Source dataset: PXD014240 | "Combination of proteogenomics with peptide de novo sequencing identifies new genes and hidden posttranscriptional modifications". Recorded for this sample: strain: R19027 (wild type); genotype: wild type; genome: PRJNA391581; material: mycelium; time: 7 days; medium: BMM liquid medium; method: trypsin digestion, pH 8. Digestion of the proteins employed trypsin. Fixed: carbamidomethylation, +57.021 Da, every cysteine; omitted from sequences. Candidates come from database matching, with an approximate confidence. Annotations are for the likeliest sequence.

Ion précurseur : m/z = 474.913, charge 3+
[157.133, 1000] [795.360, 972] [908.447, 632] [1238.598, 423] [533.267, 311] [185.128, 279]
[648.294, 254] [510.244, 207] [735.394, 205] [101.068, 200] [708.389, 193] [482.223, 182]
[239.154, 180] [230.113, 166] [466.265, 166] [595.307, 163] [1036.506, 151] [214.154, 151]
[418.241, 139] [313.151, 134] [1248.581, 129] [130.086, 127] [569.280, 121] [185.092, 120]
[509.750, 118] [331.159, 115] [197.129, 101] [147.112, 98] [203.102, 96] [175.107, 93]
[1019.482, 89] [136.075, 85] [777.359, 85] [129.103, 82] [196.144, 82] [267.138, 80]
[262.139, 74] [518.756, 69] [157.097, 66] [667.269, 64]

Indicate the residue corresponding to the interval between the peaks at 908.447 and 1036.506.
Observed difference: 128.059. Matching residue: glutamine (Q). Residue mass: 128.059.

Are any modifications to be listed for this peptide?
The answer is no.

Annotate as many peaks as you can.
- 147.11: y1
- 262.14: y2
- 418.24: y3
- 533.27: y4
- 267.14: y4^2+
- 648.29: y5
- 795.36: y6
- 908.45: y7
- 1036.51: y8
- 518.76: y8^2+
- 569.28: y9^2+
- 1238.60: y10
- 185.13: b2
- 129.10: y1-H2O
- 130.09: y1-NH3
- 777.36: y6-H2O
- 1019.48: y8-NH3
- 509.75: y8-H2O^2+
- 510.24: y8-NH3^2+
- 157.13: a2
- 175.11: int. TT-CO
- 185.09: int. TT-H2O
- 203.10: int. TT
- 230.11: int. TQ
- 313.15: int. TTQ-H2O
- 331.16: int. TTQ

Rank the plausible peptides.
ALTTQIFDDRDK
Match confidence: 99%

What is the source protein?
Uncharacterized protein (SMACR_00141, A0A8S8ZJ23), residues 271 to 282.